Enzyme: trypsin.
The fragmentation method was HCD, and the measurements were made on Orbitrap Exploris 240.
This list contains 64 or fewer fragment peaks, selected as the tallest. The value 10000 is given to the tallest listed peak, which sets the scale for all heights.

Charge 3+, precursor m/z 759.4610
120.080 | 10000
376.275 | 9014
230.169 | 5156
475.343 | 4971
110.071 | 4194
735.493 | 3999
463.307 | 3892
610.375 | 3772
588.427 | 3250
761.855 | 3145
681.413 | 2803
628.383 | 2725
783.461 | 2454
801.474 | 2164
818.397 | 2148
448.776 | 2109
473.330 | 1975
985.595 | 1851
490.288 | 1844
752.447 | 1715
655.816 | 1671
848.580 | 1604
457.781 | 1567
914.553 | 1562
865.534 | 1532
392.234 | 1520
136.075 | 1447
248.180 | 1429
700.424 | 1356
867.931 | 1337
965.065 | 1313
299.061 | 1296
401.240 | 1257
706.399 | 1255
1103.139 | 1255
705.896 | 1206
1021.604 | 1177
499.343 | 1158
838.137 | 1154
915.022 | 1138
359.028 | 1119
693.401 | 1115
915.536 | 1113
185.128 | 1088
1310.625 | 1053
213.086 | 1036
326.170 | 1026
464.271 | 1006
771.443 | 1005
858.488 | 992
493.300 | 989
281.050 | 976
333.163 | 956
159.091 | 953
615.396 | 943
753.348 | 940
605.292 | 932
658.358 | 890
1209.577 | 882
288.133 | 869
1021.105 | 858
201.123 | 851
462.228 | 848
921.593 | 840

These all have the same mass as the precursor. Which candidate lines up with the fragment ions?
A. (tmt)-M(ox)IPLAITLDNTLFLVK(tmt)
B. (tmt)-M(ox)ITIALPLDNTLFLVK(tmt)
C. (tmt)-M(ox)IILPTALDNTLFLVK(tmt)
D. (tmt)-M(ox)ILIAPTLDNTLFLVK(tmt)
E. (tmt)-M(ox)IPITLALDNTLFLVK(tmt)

E, (tmt)-M(ox)IPITLALDNTLFLVK(tmt).

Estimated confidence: 99%
Assignments: {"imm. F": 120.080, "cleaved tag": 230.169, "y1": 376.275, "y2": 475.343, "b2": 490.288, "y3": 588.427, "b4": 700.424, "y4": 735.493, "b5-H2O": 783.461, "b5": 801.474, "y5": 848.580, "b6": 914.553, "b7-CH4SO": 921.593, "b7": 985.595}